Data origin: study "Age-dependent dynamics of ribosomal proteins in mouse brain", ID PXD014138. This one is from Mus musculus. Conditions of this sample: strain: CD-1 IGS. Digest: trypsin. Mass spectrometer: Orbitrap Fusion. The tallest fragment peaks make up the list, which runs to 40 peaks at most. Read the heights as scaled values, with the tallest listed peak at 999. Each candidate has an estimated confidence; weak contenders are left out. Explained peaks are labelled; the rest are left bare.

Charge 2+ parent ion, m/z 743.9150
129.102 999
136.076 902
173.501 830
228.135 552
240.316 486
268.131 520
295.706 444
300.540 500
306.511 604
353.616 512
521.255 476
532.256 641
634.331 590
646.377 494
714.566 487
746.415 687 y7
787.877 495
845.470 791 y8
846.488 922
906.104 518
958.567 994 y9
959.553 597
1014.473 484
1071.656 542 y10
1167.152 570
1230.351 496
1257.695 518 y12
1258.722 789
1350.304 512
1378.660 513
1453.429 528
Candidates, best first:
- TQDALIVLNVSGTR [fairly high]
Mods: none
Elemental formula: C63H111N19O22
Monoisotopic mass: 1485.8151 Da
Precursor error: +0.2 ppm
Explained intensity: 19%
Bonds covered: 5 of 13
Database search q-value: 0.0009
From protein: A-type voltage-gated potassium channel KCND2 (Kcnd2, Q9Z0V2)
Position in protein: 38-51
Precursor neutral mass: 1485.815 Da
Stretches of unproven order: T1-Q2, D3-A4, L8-R14